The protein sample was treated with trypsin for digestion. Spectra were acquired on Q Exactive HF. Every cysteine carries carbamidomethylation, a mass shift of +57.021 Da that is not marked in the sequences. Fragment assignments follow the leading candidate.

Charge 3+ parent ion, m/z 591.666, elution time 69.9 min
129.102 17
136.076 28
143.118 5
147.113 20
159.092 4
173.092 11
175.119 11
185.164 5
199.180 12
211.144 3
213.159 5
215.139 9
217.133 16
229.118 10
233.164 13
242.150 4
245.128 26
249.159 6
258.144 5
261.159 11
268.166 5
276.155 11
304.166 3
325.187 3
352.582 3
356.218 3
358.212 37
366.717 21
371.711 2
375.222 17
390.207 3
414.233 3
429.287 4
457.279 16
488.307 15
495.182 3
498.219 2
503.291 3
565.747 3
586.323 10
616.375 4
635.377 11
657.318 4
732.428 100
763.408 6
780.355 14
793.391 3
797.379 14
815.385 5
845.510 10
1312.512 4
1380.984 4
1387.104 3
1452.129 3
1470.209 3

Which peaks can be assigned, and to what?
147.11  y1 +K
276.16  y2 +E
375.22  y3 +V
488.31  y4 +L
635.38  y5 +F
732.43  y6 +P
366.72  y6++
845.51  y7 +I
173.09  b2 +AT
414.23  b4 +IQ
657.32  b6 +NE
815.39  b8 +GT
129.10  y1-H2O
258.14  y2-H2O
268.17  b3-H2O
797.38  b8-H2O
185.16  int LV-CO
211.14  int IP
213.16  int LV
215.14  int TI
217.13  int PF-CO
229.12  int VE
233.16  int FL-CO
242.15  int IQ
245.13  int PF
261.16  int FL
358.21  int IPF
457.28  int PFLV
586.32  int PFLVE

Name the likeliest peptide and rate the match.
ATIQNEGTLIPFLVEK, 99%

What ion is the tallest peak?
At m/z 732.428 the ion is y6, which denotes the last 6 residues (PFLVEK), charge 1+.